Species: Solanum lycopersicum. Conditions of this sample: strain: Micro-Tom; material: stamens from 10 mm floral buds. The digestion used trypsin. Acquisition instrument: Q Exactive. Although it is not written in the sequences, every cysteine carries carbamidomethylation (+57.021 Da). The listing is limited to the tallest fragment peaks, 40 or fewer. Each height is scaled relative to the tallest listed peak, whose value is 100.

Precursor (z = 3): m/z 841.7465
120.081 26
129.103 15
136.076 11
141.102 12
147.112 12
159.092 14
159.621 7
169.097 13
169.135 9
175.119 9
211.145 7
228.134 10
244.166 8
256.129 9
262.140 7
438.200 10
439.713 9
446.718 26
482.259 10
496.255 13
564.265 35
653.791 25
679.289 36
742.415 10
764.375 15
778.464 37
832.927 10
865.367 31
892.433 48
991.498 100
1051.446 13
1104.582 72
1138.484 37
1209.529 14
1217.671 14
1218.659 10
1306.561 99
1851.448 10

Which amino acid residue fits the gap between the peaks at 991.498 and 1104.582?
The match is leucine or isoleucine (L/I): gap 113.084, residue mass 113.084.

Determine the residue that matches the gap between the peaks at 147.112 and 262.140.
The gap is 115.028, which matches aspartate (D), residue mass 115.027.

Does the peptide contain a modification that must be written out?
No, there is none to report.

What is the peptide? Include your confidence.
  IANAQHEQVILPASWWDSSQDK - firm, 99%

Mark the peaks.
  147.112 y1
  262.140 y2
  564.265 y5
  679.289 y6
  865.367 y7
  1051.446 y8
  1138.484 y9
  1209.529 y10
  1306.561 y11
  653.791 y11^2
  764.375 b7
  892.433 b8
  446.718 b8^2
  991.498 b9
  496.255 b9^2
  1104.582 b10
  1217.671 b11
  129.103 y1-H2O
  438.200 b8-NH3^2
  141.102 internal PA-CO
  169.097 internal PA
  211.145 internal LP
  228.134 internal QV
  256.129 internal PAS
  159.092 immonium W

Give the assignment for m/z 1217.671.
The ion b11 gives the peak at m/z 1217.671; it corresponds to the first 11 residues (IANAQHEQVIL), charge 1+.